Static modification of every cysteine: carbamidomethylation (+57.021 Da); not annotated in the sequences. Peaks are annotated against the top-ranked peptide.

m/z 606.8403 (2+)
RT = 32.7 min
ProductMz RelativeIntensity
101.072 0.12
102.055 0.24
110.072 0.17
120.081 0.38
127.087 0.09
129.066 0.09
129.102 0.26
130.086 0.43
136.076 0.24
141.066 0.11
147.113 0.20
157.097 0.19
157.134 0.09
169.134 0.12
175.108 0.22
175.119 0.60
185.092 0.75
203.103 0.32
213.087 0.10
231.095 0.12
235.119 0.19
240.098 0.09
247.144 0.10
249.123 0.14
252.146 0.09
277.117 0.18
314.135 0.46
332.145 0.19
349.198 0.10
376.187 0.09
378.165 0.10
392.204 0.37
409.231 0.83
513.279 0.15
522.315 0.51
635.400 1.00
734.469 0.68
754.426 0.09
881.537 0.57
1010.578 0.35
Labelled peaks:
ion	m/z
y1 +R	175.119
y3 +PH	409.231
y4 +L	522.315
y5 +I	635.400
y6 +V	734.469
y7 +F	881.537
y8 +E	1010.578
b2 +TT	203.103
b3 +E	332.145
y3-NH3	392.204
b2-H2O	185.092
b3-H2O	314.135
a2	175.108
int. PH	235.119
int. FV	247.144
int. EF-CO	249.123
int. EF	277.117
int. EFV	376.187
int. TEF	378.165
imm(E)	102.055
imm(H)	110.072
imm(F)	120.081
Sequences that fit:
1. TTEFVILPHR (confident)
Modified residues: none | Molecular formula: C56H89N15O15 | Share of listed intensity explained: 76% | Taxon: Homo sapiens | Observed mass: 1211.666 Da

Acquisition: The sample was prepared from Homo sapiens. Conditions of this sample: material: ejaculated spermatozoa. For digestion, trypsin was used. Fragmentation method: HCD.